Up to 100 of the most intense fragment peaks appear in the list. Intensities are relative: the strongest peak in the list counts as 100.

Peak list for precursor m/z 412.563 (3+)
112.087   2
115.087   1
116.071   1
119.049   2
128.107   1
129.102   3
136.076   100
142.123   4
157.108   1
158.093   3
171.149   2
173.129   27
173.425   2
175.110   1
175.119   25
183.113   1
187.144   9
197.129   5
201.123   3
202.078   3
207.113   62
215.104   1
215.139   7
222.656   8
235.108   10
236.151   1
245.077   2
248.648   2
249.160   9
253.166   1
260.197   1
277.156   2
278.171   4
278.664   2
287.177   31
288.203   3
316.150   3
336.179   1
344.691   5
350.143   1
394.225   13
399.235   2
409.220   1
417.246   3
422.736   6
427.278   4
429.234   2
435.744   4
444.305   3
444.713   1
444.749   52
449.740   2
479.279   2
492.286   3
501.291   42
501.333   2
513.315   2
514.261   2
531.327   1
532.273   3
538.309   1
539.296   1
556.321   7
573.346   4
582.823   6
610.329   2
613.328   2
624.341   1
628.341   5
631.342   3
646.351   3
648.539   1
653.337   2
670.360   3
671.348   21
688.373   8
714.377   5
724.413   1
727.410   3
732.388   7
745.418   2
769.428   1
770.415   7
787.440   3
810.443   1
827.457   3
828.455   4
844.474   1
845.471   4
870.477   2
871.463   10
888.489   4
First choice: AYITVDELRR (confidence 99%)
PTMs: none; Formula: C54H90N16O17; Monoisotopic mass: 1234.6670 Da; Backbone bonds with an ion: 8 of 9; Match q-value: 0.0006; Precursor neutral mass: 1234.667 Da
Marked peaks: y1 (175.119), y3 (444.305), y3++ (222.656), y4 (573.346), y4++ (287.177), y5 (688.373), y5++ (344.691), y6 (787.440), y6++ (394.225), y7 (888.489), y7++ (444.749), y8++ (501.291), y9++ (582.823), b2 (235.108), y1-H2O (157.108), y1-NH3 (158.093), y3-NH3 (427.278), y4-NH3 (556.321), y4-H2O++ (278.171), y4-NH3++ (278.664), y5-H2O (670.360), y5-NH3 (671.348), y5-NH3++ (336.179), y6-H2O (769.428), y6-NH3 (770.415), y7-H2O (870.477), y7-NH3 (871.463), y7-H2O++ (435.744), y8-H2O++ (492.286), a2 (207.113), TV-CO internal (173.129), TV-H2O internal (183.113), IT-CO internal (187.144), IT-H2O internal (197.129), TV internal (201.123), VD internal (215.104), IT internal (215.139), DE internal (245.077), YI-CO internal (249.160), YI internal (277.156), TVD internal (316.150), ELR internal (399.235), ITVD internal (429.234), DELR internal (514.261), R-NH3 immonium (112.087), Y immonium (136.076)

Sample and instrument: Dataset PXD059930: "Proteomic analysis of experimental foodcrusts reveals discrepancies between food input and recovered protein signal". Foodcrust extracted in 6 M GuHCl, reduced/alkylated (TCEP/CAA), SP3 bead clean-up, trypsin digestion, C18 ZipTip desalting; nanoLC C18 on Orbitrap Fusion, positive mode DDA top12, HCD. Cleavage enzyme: trypsin. MS instrument: Orbitrap Fusion | fragmentation: HCD.